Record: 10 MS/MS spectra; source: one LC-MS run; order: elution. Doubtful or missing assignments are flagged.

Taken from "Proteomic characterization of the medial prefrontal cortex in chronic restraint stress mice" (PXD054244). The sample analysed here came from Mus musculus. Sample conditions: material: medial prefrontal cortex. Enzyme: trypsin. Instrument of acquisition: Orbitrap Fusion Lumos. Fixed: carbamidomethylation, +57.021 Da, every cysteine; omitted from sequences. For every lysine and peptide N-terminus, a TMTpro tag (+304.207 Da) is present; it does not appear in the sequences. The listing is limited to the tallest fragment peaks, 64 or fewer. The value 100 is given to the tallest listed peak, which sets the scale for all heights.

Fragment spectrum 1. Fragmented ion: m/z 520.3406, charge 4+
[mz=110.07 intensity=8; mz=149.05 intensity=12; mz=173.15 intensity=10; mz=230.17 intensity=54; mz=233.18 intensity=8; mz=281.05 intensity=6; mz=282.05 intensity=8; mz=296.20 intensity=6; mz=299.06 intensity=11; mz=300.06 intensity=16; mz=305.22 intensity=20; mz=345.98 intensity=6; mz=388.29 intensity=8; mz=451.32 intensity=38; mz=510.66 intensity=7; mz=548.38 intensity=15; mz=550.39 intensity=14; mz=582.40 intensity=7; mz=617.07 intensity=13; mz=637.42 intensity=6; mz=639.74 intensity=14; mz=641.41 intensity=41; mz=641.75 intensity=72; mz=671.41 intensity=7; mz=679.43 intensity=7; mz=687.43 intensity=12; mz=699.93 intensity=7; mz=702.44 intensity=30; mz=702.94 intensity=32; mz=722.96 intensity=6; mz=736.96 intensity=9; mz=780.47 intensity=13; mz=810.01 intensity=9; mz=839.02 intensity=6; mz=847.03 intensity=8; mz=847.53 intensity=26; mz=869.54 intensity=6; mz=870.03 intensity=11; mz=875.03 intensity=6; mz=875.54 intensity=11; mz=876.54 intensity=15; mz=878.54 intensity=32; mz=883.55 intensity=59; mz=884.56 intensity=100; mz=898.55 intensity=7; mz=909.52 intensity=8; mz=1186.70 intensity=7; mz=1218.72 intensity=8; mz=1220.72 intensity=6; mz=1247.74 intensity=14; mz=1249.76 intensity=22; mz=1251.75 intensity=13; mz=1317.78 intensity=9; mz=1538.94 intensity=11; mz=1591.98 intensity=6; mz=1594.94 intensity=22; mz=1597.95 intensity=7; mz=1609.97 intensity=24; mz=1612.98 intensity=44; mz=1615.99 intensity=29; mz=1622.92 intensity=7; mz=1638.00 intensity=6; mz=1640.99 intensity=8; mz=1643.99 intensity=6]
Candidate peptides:
* KKETEVK | fairly confident
Calculated monoisotopic mass: 2077.3253 Da
Precursor error: +3.8 ppm
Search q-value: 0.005
Observed mass: 2077.333 Da
Fragment assignments: {"y_1+": 451.32, "y_2+": 550.39, "y_3+": 679.43, "y_4+": 780.47, "y_5+": 909.52, "y_6++": 671.41, "b_3-NH3++": 641.41, "tag ion": 305.22}

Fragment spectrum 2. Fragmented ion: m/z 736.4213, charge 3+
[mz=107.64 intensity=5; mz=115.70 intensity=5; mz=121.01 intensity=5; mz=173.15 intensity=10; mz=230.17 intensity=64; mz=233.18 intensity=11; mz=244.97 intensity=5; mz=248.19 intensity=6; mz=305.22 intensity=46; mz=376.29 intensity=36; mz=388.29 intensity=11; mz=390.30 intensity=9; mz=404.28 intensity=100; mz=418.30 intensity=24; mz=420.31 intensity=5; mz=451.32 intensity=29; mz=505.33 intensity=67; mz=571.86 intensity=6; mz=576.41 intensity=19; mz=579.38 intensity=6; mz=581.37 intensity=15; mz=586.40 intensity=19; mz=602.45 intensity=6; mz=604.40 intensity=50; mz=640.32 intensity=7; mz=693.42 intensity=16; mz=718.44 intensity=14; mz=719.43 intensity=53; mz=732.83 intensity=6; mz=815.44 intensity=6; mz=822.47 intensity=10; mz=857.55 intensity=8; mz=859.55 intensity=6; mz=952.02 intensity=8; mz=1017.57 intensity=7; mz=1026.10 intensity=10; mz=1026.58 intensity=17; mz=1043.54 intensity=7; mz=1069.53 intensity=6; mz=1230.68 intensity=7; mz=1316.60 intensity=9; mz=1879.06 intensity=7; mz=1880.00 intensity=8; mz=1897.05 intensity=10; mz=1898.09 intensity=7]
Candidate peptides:
* LYKENEENQK | fairly confident
Calculated monoisotopic mass: 2206.2415 Da
Precursor error: +0.2 ppm
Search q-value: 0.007
Observed mass: 2206.242 Da
Fragment assignments: {"y_1+": 451.32, "y_2+": 579.38, "y_3+": 693.42, "y_4+": 822.47, "b_1+": 418.30, "b_2+": 581.37, "b_4++": 571.86, "a_1+": 390.30, "tag ion": 305.22}

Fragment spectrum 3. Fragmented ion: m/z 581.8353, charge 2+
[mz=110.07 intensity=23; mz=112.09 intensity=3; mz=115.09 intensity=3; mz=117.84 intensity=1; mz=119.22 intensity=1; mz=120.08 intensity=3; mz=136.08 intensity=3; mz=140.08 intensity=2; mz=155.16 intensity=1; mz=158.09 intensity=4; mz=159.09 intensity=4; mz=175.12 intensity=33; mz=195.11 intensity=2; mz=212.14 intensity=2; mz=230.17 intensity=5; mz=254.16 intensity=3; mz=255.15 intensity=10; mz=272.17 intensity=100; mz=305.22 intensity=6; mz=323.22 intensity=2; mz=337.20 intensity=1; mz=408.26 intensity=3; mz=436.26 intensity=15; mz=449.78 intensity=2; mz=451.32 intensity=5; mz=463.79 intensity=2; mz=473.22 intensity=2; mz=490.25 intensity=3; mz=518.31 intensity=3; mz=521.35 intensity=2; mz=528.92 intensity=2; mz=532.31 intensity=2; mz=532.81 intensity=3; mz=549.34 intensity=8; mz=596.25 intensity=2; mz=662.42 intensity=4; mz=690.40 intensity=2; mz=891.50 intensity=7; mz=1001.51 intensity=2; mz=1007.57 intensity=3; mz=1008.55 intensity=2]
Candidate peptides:
* MIINDPR | tentative
Observed mass: 1161.656 Da
Fragment assignments: {"y_1+": 175.12, "y_2+": 272.17, "b_1+": 436.26, "b_2+": 549.34, "b_3+": 662.42, "b_5+": 891.50, "y_1-NH3+": 158.09, "y_2-H2O+": 254.16, "y_2-NH3+": 255.15, "a_1+": 408.26, "a_2+": 521.35, "imm R-NH3": 112.09, "tag ion": 305.22}

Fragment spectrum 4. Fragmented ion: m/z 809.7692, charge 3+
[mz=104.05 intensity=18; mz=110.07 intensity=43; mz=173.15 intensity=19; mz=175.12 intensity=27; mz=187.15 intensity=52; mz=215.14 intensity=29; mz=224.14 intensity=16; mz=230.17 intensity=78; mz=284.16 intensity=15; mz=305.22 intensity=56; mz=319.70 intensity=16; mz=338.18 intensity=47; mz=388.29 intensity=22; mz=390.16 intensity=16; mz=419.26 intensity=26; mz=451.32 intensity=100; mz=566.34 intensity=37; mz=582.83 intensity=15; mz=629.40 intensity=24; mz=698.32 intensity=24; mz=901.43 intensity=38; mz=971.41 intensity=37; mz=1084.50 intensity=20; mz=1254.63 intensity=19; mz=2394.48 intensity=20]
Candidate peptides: unassigned
Observed mass: 2426.286 Da

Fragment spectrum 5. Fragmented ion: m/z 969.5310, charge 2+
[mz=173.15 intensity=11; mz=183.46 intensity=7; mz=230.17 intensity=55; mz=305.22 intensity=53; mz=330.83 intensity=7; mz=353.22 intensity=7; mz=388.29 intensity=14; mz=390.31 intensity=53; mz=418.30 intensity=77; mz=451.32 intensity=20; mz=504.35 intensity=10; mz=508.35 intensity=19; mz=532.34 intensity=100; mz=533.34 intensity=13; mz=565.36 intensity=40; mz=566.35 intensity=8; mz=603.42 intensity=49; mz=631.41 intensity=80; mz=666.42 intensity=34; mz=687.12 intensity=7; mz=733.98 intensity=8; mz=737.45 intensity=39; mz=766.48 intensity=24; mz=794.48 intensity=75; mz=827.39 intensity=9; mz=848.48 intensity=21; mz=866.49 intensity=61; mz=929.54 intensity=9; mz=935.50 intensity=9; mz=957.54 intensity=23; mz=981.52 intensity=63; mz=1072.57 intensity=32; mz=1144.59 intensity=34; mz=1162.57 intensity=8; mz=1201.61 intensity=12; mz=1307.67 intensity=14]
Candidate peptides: not identified
Observed mass: 1937.047 Da
Part of the spectrum fits: INVYYNEATGGK, charge 2, m/z 969.03; its peaks: y_1+ 451.32, b_2+ 532.34, y_3+ 565.36, b_3+ 631.41, y_4+ 666.42, y_5+ 737.45, y_6+ 866.49, b_5+ 957.54

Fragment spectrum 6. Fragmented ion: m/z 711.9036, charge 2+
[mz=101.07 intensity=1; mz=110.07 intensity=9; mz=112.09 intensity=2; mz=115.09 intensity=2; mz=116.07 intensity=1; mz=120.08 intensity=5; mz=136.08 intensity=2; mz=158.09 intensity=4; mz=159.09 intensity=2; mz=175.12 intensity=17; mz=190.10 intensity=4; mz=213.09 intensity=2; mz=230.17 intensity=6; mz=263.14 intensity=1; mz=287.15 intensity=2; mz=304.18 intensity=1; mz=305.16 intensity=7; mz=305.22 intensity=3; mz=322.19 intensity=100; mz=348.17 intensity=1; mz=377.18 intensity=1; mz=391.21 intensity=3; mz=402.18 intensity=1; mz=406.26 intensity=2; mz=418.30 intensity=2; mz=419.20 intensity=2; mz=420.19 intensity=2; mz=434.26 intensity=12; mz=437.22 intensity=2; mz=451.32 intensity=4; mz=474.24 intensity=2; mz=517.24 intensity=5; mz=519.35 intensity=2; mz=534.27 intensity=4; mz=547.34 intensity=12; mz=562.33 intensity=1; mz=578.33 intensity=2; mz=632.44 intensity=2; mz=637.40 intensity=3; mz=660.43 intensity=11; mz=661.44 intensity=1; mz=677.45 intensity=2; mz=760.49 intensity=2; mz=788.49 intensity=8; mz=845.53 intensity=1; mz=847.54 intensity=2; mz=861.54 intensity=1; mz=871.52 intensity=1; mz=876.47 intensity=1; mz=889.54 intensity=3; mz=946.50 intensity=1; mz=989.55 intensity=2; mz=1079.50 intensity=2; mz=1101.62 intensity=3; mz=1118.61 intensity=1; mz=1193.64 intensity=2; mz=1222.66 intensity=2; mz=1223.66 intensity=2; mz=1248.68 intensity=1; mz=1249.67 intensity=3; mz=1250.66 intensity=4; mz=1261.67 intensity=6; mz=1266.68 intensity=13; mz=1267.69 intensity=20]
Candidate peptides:
* LELSEPQFR | tentative
Observed mass: 1421.793 Da
Fragment assignments: {"y_1+": 175.12, "y_2+": 322.19, "y_7+": 876.47, "b_1+": 418.30, "b_2+": 547.34, "b_3+": 660.43, "b_7+": 1101.62, "b_8+": 1248.68, "y_1-NH3+": 158.09, "y_2-H2O+": 304.18, "y_2-NH3+": 305.16, "a_2+": 519.35, "a_3+": 632.44, "imm Q": 101.07, "imm R-NH3": 112.09, "imm F": 120.08, "tag ion": 305.22}

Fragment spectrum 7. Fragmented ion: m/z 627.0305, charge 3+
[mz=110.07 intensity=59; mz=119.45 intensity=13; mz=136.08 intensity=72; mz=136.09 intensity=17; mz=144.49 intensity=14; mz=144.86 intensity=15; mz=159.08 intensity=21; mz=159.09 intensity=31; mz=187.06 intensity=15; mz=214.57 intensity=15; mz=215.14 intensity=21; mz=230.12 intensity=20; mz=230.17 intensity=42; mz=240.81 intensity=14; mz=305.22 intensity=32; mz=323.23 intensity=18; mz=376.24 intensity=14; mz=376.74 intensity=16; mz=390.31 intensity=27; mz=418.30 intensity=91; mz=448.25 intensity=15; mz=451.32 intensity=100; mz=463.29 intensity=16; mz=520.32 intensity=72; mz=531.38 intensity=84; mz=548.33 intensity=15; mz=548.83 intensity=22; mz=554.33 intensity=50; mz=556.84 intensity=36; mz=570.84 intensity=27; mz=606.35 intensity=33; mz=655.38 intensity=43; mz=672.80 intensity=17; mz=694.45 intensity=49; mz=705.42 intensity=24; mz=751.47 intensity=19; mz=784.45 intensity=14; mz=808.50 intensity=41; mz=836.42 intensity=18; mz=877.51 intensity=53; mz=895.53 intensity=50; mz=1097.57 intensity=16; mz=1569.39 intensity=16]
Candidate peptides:
* LLYGSLVCMSK | tentative
Observed mass: 1878.070 Da
Fragment assignments: {"y_1+": 451.32, "b_1+": 418.30, "b_2+": 531.38, "b_3+": 694.45, "b_4+": 751.47, "a_1+": 390.31, "imm Y": 136.08, "tag ion": 305.22}

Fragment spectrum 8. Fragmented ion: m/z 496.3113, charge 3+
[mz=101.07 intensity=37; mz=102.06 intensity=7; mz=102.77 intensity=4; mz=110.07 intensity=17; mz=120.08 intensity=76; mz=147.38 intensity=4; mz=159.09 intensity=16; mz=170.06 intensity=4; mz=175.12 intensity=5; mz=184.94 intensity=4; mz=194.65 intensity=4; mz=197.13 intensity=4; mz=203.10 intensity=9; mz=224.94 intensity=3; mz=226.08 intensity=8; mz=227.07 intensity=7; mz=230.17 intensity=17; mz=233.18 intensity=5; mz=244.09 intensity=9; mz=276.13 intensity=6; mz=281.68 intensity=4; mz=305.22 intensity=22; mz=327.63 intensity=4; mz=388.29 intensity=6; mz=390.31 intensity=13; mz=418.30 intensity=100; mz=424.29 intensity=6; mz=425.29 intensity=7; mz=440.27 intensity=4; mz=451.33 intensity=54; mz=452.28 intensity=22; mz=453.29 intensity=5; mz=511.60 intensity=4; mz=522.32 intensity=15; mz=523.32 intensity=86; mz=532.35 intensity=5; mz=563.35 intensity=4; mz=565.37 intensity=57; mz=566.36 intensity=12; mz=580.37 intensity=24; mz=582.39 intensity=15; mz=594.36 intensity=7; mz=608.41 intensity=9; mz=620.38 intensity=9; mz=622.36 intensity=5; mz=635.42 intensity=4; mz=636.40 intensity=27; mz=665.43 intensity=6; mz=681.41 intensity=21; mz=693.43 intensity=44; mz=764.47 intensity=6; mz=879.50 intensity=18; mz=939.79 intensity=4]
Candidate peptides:
* LFQLTEK | leaning
Observed mass: 1485.912 Da
Fragment assignments: {"y_1+": 451.33, "y_2+": 580.37, "y_3+": 681.41, "b_1+": 418.30, "b_2+": 565.37, "b_3+": 693.43, "y_2-H2O++": 281.68, "a_1+": 390.31, "a_3+": 665.43, "int(FQ)": 276.13, "imm Q": 101.07, "imm E": 102.06, "imm F": 120.08, "tag ion": 305.22}

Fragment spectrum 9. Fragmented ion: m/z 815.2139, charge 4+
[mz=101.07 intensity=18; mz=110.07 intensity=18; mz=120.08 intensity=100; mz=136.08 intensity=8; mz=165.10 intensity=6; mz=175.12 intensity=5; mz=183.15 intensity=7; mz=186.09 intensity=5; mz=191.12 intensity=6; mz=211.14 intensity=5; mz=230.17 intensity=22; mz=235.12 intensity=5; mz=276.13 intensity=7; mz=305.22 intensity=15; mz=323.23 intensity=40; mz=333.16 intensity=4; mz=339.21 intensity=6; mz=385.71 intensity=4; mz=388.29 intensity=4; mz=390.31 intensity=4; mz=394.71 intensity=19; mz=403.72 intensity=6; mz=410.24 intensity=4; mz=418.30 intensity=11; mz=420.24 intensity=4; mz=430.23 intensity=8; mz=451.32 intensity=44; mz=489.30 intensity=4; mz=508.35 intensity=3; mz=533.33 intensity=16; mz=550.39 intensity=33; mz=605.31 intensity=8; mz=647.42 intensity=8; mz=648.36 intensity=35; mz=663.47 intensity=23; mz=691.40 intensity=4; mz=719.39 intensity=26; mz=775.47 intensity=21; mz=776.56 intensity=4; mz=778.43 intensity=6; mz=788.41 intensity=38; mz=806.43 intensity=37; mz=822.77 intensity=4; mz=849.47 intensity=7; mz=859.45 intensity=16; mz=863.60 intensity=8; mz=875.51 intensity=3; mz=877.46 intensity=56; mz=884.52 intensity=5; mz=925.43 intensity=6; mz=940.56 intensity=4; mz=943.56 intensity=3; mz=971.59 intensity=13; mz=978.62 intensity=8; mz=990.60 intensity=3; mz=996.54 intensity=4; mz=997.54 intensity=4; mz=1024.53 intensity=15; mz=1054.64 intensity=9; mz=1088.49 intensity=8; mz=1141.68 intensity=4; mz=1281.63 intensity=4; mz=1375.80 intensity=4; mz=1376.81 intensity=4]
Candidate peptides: unknown
Observed mass: 3256.826 Da

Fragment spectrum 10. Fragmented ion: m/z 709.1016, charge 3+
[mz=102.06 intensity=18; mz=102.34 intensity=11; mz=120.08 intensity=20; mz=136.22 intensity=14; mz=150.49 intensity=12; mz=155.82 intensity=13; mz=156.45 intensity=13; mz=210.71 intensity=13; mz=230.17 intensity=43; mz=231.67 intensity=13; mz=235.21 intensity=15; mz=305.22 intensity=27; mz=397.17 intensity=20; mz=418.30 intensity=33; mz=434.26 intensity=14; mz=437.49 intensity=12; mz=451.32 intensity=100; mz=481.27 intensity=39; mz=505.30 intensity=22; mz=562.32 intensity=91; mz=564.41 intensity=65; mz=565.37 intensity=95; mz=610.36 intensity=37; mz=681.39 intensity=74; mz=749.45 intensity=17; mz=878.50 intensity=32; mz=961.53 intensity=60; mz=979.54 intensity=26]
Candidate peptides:
* LFPSETVIAEGILK | fairly confident
Calculated monoisotopic mass: 2124.2691 Da
Precursor error: +6.5 ppm
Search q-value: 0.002
Observed mass: 2124.283 Da
Fragment assignments: {"y_1+": 451.32, "y_2+": 564.41, "b_1+": 418.30, "b_2+": 565.37, "b_4+": 749.45, "b_5+": 878.50, "b_6+": 979.54, "b_6-H2O+": 961.53, "imm E": 102.06, "imm F": 120.08, "tag ion": 305.22}